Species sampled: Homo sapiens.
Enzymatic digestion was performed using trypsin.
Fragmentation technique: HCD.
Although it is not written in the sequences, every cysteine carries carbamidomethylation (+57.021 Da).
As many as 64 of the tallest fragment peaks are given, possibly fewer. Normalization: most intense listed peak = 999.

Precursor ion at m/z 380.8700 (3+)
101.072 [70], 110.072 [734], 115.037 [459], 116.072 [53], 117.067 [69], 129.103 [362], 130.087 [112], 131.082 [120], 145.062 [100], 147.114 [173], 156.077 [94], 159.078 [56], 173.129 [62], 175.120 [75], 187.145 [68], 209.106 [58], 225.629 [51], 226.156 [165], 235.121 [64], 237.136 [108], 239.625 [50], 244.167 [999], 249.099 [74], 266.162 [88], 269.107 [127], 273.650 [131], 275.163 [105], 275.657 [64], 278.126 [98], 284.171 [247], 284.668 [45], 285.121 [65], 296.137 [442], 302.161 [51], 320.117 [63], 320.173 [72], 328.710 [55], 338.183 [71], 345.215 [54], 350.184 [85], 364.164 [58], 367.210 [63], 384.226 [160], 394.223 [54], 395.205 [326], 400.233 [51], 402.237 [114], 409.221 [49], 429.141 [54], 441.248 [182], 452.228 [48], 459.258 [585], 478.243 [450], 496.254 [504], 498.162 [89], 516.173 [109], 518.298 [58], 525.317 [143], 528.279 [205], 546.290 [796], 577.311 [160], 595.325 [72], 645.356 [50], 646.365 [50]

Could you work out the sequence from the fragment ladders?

Taking the precursor at m/z 380.8700 with its charge of 3+, we get a neutral mass of 1139.588 Da.

In the y series, reading runs from the C-terminus and begins at water plus a proton (19.018):
y1 147.114: +128.096 = K
y2 244.167: +97.053 = P
y3 345.215: +101.048 = T
y4 402.237: +57.022 = G
y5 459.258: +57.021 = G
y6 546.290: +87.032 = S
y7 645.356: +99.066 = V
From the end of the y ladder to the whole peptide (MH+): 495.24 = a stretch that the mass alone does not identify

Starting from a proton (1.007), the b series reads from the N-terminus:
b2 159.078: +158.071 = tentatively A + S, or G + T, order unknown
b3 296.137: +137.059 = H
b4 395.205: +99.068 = V
b5 496.254: +101.049 = T
b6 595.325: +99.071 = V

That gives {158.071}HVTVSGGTPK; these steps do not settle the rest.

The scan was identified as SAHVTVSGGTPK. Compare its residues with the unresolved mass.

The gap of 158.071 is SA, calculated 158.069.
Total: 1139.593 Da calculated, 1139.588 Da from the precursor.

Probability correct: 90%
Matched peaks: 110.072 imm H, 117.067 int(SG-CO), 129.103 y1-H2O, 130.087 y1-NH3, 131.082 a2, 145.062 int(SG), 147.114 y1, 159.078 b2, 209.106 int(AH), 226.156 y2-H2O, 237.136 int(HV), 239.625 b5-H2O++, 244.167 y2, 273.650 y6++, 278.126 b3-H2O, 296.137 b3, 320.173 int(HVT-H2O), 338.183 int(HVT), 345.215 y3, 367.210 a4, 384.226 y4-H2O, 395.205 b4, 402.237 y4, 409.221 int(AHVT), 441.248 y5-H2O, 459.258 y5, 478.243 b5-H2O, 496.254 b5, 528.279 y6-H2O, 546.290 y6, 577.311 b6-H2O, 595.325 b6, 645.356 y7